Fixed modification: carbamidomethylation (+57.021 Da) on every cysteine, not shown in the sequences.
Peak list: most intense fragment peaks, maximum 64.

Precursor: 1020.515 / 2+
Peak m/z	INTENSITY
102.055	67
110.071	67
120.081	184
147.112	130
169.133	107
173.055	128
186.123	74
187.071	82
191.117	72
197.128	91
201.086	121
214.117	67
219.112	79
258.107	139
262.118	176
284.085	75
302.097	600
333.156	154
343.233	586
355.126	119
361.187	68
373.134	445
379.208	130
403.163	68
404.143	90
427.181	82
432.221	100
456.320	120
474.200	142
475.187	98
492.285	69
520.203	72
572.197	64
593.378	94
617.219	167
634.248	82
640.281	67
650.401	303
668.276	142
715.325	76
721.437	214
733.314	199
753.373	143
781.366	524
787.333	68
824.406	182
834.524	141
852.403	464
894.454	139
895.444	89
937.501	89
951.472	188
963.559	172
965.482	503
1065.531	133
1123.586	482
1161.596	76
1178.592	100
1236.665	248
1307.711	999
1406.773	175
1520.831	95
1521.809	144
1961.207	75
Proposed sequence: DGEAFNVALCELAGHLPVK
ID confidence: 99%
Formula: C90H142N24O28S
Calculated mass: 2039.0146 Da
Intensity explained: 69%
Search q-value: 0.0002
Neutral mass: 2039.015 Da
What each peak is:
- y12, 1307.71
- b3, 302.10
- y3, 343.23
- y10, 1123.59
- b4, 373.13
- y6, 650.40
- y11, 1236.67
- y7, 721.44
- b7, 733.31
- Imm-F, 120.08
- int FN, 262.12
- y13, 1406.77
- y9, 963.56
- b6-NH3, 617.22
- int AFN, 333.16
- int ALCE, 474.20
- y8, 834.52
- int GEA, 258.11
- int LAGH, 379.21
- y1, 147.11
- b2, 173.06
- int EA, 201.09
- y4, 456.32
- b4-H2O, 355.13
- int PV-CO, 169.13
- int AFNV, 432.22
- y14, 1520.83
- y5, 593.38
- int PV, 197.13
- b6, 634.25
- int GE, 187.07
- int AF, 219.11
- b3-H2O, 284.09
- int NV-CO, 186.12
- b5, 520.20
- int AF-CO, 191.12
- int LCE, 403.16
- int FNV, 361.19
- b8-NH3, 787.33
- int NV, 214.12
- Imm-E, 102.06
- Imm-H, 110.07

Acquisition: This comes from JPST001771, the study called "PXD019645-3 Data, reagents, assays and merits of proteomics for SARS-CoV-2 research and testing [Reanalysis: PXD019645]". Sample conditions: material: cells. Proteins were subjected to digestion with trypsin. The peptides were measured on Orbitrap Fusion Lumos.